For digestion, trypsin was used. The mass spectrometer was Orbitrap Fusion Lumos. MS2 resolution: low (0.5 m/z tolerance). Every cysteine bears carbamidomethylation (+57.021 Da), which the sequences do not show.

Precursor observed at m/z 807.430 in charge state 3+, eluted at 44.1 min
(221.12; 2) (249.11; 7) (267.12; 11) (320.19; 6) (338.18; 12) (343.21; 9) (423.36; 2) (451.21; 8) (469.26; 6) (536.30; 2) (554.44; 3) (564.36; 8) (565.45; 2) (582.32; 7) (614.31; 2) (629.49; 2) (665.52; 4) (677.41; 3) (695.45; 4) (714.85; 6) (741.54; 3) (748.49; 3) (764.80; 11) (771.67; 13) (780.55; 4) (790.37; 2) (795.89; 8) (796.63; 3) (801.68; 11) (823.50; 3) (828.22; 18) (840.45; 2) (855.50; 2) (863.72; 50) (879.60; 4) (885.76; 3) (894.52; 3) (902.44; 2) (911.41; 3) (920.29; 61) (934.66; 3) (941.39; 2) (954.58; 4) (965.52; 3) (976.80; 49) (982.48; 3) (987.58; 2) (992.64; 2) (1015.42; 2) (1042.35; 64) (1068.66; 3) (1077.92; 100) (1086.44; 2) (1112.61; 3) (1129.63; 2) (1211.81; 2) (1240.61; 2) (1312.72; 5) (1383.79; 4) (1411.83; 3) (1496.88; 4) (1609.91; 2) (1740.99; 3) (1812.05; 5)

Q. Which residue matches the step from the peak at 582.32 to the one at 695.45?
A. They sit 113.13 apart, and that matches leucine or isoleucine (L/I) (residue mass 113.08).

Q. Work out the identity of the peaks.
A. 343.21 = y3 | 614.31 = y5 | 840.45 = y7 | 911.41 = y8 | 982.48 = y9 | 1129.63 = y10 | 665.52 = y12 2+ | 714.85 = y13 2+ | 771.67 = y14 2+ | 828.22 = y15 2+ | 863.72 = y16 2+ | 920.29 = y17 2+ | 976.80 = y18 2+ | 1042.35 = y19 2+ | 1077.92 = y20 2+ | 764.80 = y21 3+ | 267.12 = b2 | 338.18 = b3 | 469.26 = b4 | 582.32 = b5 | 695.45 = b6 | 879.60 = b8 | 992.64 = b9 | 823.50 = y7-NH3 | 894.52 = y8-NH3 | 965.52 = y9-NH3 | 1112.61 = y10-NH3 | 1240.61 = y11-H2O | 1068.66 = y20-H2O 2+ | 249.11 = b2-H2O | 320.19 = b3-H2O | 451.21 = b4-H2O | 564.36 = b5-H2O | 677.41 = b6-H2O | 748.49 = b7-H2O | 801.68 = precursor-H2O 3+

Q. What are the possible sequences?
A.
  EHAMLIALLVAEFAAPERDAPR (high)

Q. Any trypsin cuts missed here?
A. The missed-cleavage count is 1, with no cut after R18.

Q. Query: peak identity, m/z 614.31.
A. The m/z 614.31 peak is y5, meaning the last 5 residues (RDAPR), charge 1+.

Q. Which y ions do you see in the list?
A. y3, y5, y7, y8, y9, y10, y12, y13, y14, y15, y16, y17, y18, y19, y20 and y21.